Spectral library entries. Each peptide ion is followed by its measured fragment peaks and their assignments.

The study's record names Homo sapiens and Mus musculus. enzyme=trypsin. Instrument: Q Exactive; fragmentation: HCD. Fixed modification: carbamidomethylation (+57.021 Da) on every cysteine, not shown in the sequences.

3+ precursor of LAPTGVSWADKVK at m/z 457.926
peak(95.061, 9);
peak(101.071, 15);
peak(102.055, 19);
peak(110.072, 33);
peak(115.087, 10);
peak(120.081, 71);
peak(128.107, 12);
peak(129.103, 100) <y1-H2O>;
peak(130.066, 10);
peak(130.086, 30) <y1-NH3>;
peak(136.076, 28);
peak(143.118, 27);
peak(147.113, 44) <y1>;
peak(157.134, 46) <a2>;
peak(159.092, 27) <imm(W)>;
peak(171.113, 24);
peak(173.129, 28);
peak(175.119, 38);
peak(185.129, 23) <b2>;
peak(185.165, 47);
peak(187.144, 15);
peak(197.129, 20);
peak(199.108, 13);
peak(199.181, 24);
peak(201.124, 24);
peak(213.160, 34);
peak(215.139, 13);
peak(226.118, 11);
peak(227.176, 11);
peak(229.118, 12);
peak(327.203, 14);
peak(343.206, 10);
peak(374.215, 10);
peak(396.555, 13) <y11+++>;
peak(397.233, 14);
peak(439.245, 12);
peak(450.746, 13);
peak(462.243, 12);
peak(469.247, 14);
peak(475.262, 37);
peak(489.302, 10) <y4>;
peak(499.269, 21);
peak(533.284, 10);
peak(545.336, 15);
peak(545.798, 14) <y10++>;
peak(550.774, 18);
peak(560.341, 19) <y5>;
peak(569.307, 12);
peak(587.296, 16);
peak(588.295, 19);
peak(588.353, 12);
peak(589.286, 17);
peak(590.305, 56);
peak(594.329, 21) <y11++>;
peak(600.313, 14);
peak(616.369, 11);
peak(652.338, 13);
peak(670.352, 15);
peak(701.433, 52);
peak(703.395, 9);
peak(715.410, 11);
peak(833.453, 17) <y7>;
peak(989.535, 11) <y9>;
peak(1090.585, 11) <y10>
Chance of being right: 99%

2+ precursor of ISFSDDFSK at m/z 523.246
peak(74.061, 2);
peak(84.045, 5);
peak(84.081, 6) <imm(K-NH3)>;
peak(86.097, 100) <imm(L/I)>;
peak(87.056, 2);
peak(101.071, 4);
peak(102.055, 4);
peak(110.072, 4);
peak(120.081, 23) <imm(F)>;
peak(129.066, 2);
peak(129.102, 8) <y1-H2O>;
peak(130.065, 2);
peak(130.086, 3) <y1-NH3>;
peak(136.076, 6);
peak(147.113, 5) <y1>;
peak(155.081, 1);
peak(157.134, 18);
peak(159.092, 3);
peak(169.134, 2);
peak(171.113, 1);
peak(173.129, 16) <a2>;
peak(175.119, 5);
peak(183.113, 3) <b2-H2O>;
peak(185.128, 11);
peak(187.107, 2);
peak(191.118, 3);
peak(201.123, 13) <b2>;
peak(207.113, 6) <internal SF-CO>;
peak(215.139, 2);
peak(219.113, 2);
peak(233.165, 2);
peak(234.145, 5) <y2>;
peak(235.107, 3) <internal SF>;
peak(256.166, 5);
peak(272.171, 3);
peak(273.147, 2);
peak(318.094, 2) <internal SDD>;
peak(332.196, 1);
peak(381.213, 5) <y3>;
peak(400.231, 1);
peak(465.160, 2) <internal FSDD>;
peak(496.240, 2) <y4>;
peak(528.290, 5);
peak(545.288, 3);
peak(552.197, 2);
peak(611.263, 3) <y5>;
peak(632.350, 1);
peak(641.372, 6);
peak(686.292, 1);
peak(689.384, 3);
peak(698.299, 10) <y6>;
peak(788.443, 6);
peak(845.366, 11) <y7>;
peak(859.477, 11);
peak(914.386, 2) <y8-H2O>;
peak(932.400, 16) <y8>
Chance of being right: 99%